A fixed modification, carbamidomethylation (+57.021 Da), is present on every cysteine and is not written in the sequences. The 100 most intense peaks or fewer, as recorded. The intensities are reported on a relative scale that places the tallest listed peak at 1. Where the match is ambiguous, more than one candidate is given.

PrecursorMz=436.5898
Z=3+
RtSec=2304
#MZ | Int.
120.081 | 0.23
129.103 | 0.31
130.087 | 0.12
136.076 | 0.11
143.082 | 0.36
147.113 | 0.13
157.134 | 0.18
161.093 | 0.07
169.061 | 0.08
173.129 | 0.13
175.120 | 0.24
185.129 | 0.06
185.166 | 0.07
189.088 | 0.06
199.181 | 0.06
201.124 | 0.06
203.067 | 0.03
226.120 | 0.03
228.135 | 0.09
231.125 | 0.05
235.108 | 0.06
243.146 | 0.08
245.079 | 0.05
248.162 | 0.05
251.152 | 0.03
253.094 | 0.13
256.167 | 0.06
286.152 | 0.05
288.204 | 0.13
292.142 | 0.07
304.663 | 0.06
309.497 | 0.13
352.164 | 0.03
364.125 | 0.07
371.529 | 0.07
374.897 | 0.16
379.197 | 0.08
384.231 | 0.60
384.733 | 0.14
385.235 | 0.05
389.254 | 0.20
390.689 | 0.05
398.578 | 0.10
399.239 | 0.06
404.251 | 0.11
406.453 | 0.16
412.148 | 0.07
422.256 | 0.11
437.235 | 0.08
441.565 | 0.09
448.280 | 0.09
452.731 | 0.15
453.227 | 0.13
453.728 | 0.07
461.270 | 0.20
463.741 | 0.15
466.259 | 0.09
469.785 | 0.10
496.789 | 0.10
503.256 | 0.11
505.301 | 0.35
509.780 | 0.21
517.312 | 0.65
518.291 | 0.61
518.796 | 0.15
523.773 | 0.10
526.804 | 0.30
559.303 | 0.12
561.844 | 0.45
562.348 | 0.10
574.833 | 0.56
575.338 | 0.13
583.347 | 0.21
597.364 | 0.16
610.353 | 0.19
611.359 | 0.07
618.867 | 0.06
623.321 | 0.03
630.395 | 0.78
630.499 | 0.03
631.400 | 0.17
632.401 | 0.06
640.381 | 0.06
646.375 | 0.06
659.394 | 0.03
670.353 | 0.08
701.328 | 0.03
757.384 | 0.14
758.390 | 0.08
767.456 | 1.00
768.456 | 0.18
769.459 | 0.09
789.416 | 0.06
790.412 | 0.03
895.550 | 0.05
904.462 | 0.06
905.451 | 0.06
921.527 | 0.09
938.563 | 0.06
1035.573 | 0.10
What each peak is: 143.082 b2; 157.134 int. AI-CO; 175.120 y1; 185.129 int. AI; 228.135 int. IN; 251.152 int. HI; 256.167 b3; 286.152 int. NK[+43.0058]; 288.204 y2; 384.231 y6++; 384.733 y6++ isotope; 385.235 y6++ 2nd isotope; 389.254 y3; 399.239 int. INK[+43.0058]; 422.256 int. K[+43.0058]HI; 461.270 y7-NH3++; 469.785 y7++; 517.312 y4; 518.291 y8-NH3++; 518.796 y8-NH3++ isotope; 526.804 y8++; 574.833 y9-NH3++; 575.338 y9-NH3++ isotope; 583.347 y9++; 610.353 y10-NH3++; 618.867 y10++; 630.395 y5; 631.400 y5 isotope; 632.401 y5 2nd isotope; 767.456 y6; 768.456 y6 isotope; 769.459 y6 2nd isotope; 921.527 y7-NH3; 938.563 y7; 1035.573 y8-NH3
First choice: AAINK[+43.0058]HIQTLR
Conf.: probable
Cleavages seen: 10 of 10 | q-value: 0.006 | Species: Escherichia coli | Order not shown by the fragments: none

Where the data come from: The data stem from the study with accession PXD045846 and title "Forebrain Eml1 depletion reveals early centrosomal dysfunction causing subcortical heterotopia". Sample organism: Mus musculus. The sample: strain: Neuro2A; material: cells; genotype: BioID-EML1 wild type; treatment: biotin; dose: 0.05 mM; extract: streptavidin pull-down of biotinylated proteins. Proteolysis was carried out with trypsin. Fragmentation: HCD; instrument: Q Exactive.